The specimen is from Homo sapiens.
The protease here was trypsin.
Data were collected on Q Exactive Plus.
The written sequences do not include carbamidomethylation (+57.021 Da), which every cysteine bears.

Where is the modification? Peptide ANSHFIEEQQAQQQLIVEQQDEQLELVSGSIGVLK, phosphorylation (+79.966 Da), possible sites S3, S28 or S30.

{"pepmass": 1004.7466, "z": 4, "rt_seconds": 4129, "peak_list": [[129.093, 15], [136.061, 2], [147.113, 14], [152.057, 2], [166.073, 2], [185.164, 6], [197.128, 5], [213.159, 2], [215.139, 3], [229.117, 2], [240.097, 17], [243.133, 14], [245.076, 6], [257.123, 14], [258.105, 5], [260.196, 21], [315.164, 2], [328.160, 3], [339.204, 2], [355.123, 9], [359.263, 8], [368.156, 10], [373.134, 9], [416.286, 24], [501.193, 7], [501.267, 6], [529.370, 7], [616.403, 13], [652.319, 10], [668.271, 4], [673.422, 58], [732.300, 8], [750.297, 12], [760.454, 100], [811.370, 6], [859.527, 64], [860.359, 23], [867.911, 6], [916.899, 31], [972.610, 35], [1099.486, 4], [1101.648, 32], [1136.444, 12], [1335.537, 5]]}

The position is S3, as in ANS(+79.97)HFIEEQQAQQQLIVEQQDEQLELVSGSIGVLK. The site that agrees with y8 at 760.454, y9 at 859.527 and y10 at 972.610 is S3 and not S28. Localization to S3 is in line with y7 at 673.422, y8 at 760.454 and y9 at 859.527; localization to S30 is not.

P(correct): 99%
Peak labels: {"y1": 147.113, "IV-CO internal": 185.164, "IV internal": 213.159, "IE-CO internal": 215.139, "VE internal": 229.117, "IE internal": 243.133, "DE internal": 245.076, "QQ internal": 257.123, "y2": 260.196, "GSIG internal": 315.164, "QQA internal": 328.160, "QDE-H2O internal": 355.123, "y3": 359.263, "QDE internal": 373.134, "y4": 416.286, "EQQD internal": 501.193, "y5": 529.370, "y6": 616.403, "b6-H3PO4": 652.319, "b11++": 668.271, "y7": 673.422, "b12++": 732.300, "b6": 750.297, "y8": 760.454, "b14-H3PO4++": 811.370, "y9": 859.527, "b14++": 860.359, "b15-H3PO4++": 867.911, "b15++": 916.899, "y10": 972.610, "y11": 1101.648, "b9": 1136.444, "b11": 1335.537}